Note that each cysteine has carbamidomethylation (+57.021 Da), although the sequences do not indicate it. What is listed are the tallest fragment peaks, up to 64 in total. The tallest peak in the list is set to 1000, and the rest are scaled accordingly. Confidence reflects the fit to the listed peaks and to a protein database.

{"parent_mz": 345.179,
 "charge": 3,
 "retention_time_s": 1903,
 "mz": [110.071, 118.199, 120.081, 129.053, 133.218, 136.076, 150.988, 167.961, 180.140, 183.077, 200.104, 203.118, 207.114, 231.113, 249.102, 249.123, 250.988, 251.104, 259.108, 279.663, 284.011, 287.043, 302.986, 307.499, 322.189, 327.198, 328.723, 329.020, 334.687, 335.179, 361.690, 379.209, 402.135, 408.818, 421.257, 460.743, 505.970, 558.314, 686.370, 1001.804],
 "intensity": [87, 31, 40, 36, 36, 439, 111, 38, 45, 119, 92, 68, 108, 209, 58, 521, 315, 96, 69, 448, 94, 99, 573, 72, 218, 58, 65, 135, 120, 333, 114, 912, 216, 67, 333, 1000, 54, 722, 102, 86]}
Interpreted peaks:
mz,ion
460.743,y7 2+
379.209,y6 2+
558.314,y4
249.123,a2
279.663,y4 2+
136.076,Y immonium
335.179,y5-NH3 2+
421.257,y3
322.189,y2
686.370,y5
200.104,internal AQ
110.071,H immonium
307.499,y7 3+
259.108,b2-H2O
120.081,F immonium
Best hit: (ac)-AYAQHVFR
Confidence: 99%
Calculated monoisotopic mass: 1032.5141 Da
Bonds covered: 6 of 7
Source protein: Recoverin (RCVRN, P35243)
Protein positions: 64-71
Order not shown by the fragments: F7-R8

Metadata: In terms of species, the sample is from Homo sapiens. The digest was prepared with trypsin. MS2 fragmentation method: HCD.